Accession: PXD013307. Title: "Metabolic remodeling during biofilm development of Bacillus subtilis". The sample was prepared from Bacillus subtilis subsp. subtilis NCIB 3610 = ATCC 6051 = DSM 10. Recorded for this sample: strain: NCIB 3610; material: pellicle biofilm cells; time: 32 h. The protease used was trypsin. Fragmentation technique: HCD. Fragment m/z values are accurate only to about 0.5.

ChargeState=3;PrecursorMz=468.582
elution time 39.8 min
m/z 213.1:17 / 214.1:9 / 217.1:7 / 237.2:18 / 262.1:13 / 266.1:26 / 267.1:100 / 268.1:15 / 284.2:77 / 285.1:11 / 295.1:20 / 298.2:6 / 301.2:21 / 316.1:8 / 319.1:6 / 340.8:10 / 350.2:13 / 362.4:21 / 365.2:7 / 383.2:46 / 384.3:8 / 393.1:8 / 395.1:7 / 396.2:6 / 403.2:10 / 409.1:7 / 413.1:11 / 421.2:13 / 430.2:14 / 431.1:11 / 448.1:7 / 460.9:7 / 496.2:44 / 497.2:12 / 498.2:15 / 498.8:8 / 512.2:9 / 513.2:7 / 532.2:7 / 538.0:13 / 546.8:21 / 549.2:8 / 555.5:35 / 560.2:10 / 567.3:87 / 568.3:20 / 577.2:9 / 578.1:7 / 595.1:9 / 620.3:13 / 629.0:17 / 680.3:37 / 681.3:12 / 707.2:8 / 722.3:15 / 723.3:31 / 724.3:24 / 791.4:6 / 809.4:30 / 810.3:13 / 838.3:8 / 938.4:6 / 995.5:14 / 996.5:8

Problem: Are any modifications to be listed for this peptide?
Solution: No, none to report.

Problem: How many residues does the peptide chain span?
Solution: The peptide has 12 residues.

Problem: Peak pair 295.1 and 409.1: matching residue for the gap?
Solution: The step is 114.0; asparagine (N) has residue mass 114.0 and matches it.

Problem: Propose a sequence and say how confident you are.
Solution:
#1 FFNGEELAIVHK 99%

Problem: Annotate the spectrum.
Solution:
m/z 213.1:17 [?] / 214.1:9 [?] / 217.1:7 [?] / 237.2:18 [?] / 262.1:13 [?] / 266.1:26 [y2-H2O] / 267.1:100 [a2] / 268.1:15 [?] / 284.2:77 [y2] / 285.1:11 [?] / 295.1:20 [b2] / 298.2:6 [?] / 301.2:21 [?] / 316.1:8 [?] / 319.1:6 [?] / 340.8:10 [y6++] / 350.2:13 [?] / 362.4:21 [?] / 365.2:7 [y3-H2O] / 383.2:46 [y3] / 384.3:8 [y3 M+1] / 393.1:8 [?] / 395.1:7 [?] / 396.2:6 [?] / 403.2:10 [?] / 409.1:7 [b3] / 413.1:11 [?] / 421.2:13 [?] / 430.2:14 [?] / 431.1:11 [?] / 448.1:7 [b4-H2O] / 460.9:7 [y8-H2O++] / 496.2:44 [y4] / 497.2:12 [y4 M+1] / 498.2:15 [y9++] / 498.8:8 [?] / 512.2:9 [?] / 513.2:7 [?] / 532.2:7 [?] / 538.0:13 [?] / 546.8:21 [?] / 549.2:8 [y5-H2O] / 555.5:35 [y10++] / 560.2:10 [?] / 567.3:87 [y5] / 568.3:20 [y5 M+1] / 577.2:9 [b5-H2O] / 578.1:7 [?] / 595.1:9 [b5] / 620.3:13 [?] / 629.0:17 [y11++] / 680.3:37 [y6] / 681.3:12 [y6 M+1] / 707.2:8 [?] / 722.3:15 [?] / 723.3:31 [?] / 724.3:24 [?] / 791.4:6 [y7-H2O] / 809.4:30 [y7] / 810.3:13 [y7 M+1] / 838.3:8 [?] / 938.4:6 [y8] / 995.5:14 [y9] / 996.5:8 [y9 M+1]

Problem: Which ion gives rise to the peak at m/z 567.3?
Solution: You are looking at y5 at m/z 567.3, which corresponds to the last 5 residues (AIVHK), charge 1+.

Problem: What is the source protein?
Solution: SPbeta prophage-derived uncharacterized protein YorC (yorC, O31910), residues 82 to 93.

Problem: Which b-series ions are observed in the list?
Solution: b2, b3 and b5.

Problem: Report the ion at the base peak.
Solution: m/z 267.1 corresponds to a2, i.e. the first 2 residues (FF), charge 1+, minus CO.